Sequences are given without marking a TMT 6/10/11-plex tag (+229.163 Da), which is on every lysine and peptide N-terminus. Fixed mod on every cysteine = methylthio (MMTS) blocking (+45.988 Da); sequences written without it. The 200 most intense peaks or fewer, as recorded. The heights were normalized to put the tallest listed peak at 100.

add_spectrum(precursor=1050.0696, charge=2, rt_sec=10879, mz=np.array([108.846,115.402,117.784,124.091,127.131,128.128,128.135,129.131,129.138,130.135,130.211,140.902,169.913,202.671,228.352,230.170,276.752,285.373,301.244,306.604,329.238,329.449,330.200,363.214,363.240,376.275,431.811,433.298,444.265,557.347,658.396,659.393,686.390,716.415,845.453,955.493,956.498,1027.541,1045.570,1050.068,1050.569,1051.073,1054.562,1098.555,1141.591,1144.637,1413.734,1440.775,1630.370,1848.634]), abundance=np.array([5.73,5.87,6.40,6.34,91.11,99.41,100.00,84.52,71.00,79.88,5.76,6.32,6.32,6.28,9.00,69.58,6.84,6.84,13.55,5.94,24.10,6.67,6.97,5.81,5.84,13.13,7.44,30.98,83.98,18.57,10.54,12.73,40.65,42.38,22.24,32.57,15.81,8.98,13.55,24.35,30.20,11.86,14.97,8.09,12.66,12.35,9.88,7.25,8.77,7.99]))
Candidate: VDIEGPDVSIEGPEGK - confident, 99%
Elemental formula: C86[13C]8H153N19[15N]2O32
Theoretical neutral mass: 2098.1200 Da
Intensity explained: 88%
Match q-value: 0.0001
Neutral mass: 2098.125 Da
Identified fragments: 127.13: tag reporter, 128.13: tag reporter, 128.14: tag reporter, 129.13: tag reporter, 129.14: tag reporter, 130.14: tag reporter, 230.17: tag ion, 301.24: a1, 329.24: b1, 376.28: y1, 433.30: y2, 444.27: b2, 557.35: b3, 658.40: a4, 659.39: y4, 686.39: b4, 716.42: y5, 845.45: y6, 955.49: b7, 956.50: b7 iso1, 1045.57: y8, 1050.07: precursor++, 1050.57: precursor++ iso1, 1051.07: precursor++ iso2, 1054.56: b8, 1141.59: b9, 1144.64: y9, 1413.73: y12

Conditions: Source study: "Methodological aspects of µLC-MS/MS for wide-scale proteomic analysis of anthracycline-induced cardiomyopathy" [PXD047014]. Organism of origin: Oryctolagus cuniculus. The sample: strain: New Zealand White; material: left ventricular myocardium; tmt channels: daunorubicin-treated and saline control, 3 animals each. The enzyme used for digestion was trypsin. Fragment spectra were generated by HCD and measured on Q Exactive.